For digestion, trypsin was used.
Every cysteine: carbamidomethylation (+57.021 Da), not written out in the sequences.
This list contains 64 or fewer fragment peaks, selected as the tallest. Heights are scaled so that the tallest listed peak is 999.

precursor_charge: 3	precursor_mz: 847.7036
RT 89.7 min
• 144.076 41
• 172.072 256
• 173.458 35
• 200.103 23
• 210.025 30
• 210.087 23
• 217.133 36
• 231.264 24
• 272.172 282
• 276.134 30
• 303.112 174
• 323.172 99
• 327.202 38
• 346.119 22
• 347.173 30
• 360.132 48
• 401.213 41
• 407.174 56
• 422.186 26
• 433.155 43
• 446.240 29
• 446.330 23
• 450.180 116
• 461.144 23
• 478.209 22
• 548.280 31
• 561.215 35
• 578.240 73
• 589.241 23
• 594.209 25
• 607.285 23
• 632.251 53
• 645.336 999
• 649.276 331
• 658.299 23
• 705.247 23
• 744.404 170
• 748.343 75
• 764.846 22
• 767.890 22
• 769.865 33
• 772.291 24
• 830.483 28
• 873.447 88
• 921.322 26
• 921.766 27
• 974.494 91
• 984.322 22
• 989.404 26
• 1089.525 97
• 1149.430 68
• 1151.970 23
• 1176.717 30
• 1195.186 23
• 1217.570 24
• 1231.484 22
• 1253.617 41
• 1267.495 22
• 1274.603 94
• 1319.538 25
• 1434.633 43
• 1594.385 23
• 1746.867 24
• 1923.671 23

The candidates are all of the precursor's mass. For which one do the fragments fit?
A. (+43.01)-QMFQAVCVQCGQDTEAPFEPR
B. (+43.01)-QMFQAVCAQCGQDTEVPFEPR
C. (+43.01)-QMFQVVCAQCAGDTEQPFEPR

Candidate B: (+43.01)-QMFQAVCAQCGQDTEVPFEPR. Ion matches (b and y): 11 for A, 19 for B and 9 for C.

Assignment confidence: probable
Explained peaks: 144.08 a1 | 172.07 b1 | 200.10 internal-QA | 272.17 y2 | 276.13 internal-FQ | 303.11 b2 | 323.17 y5++ | 346.12 internal-QCG | 347.17 internal-FQA | 360.13 internal-CAQ | 401.21 y3 | 407.17 internal-MFQ | 422.19 a3 | 433.16 b3-NH3 | 446.24 internal-FQAV | 450.18 b3 | 461.14 internal-CGQD | 478.21 internal-MFQA | 548.28 y4 | 561.22 b4-NH3 | 578.24 b4 | 632.25 b5-NH3 | 645.34 y5 | 649.28 b5 | 744.40 y6 | 748.34 b6 | 873.45 y7 | 974.49 y8 | 1089.53 y9 | 1217.57 y10 | 1267.50 b10 | 1274.60 y11 | 1434.63 y12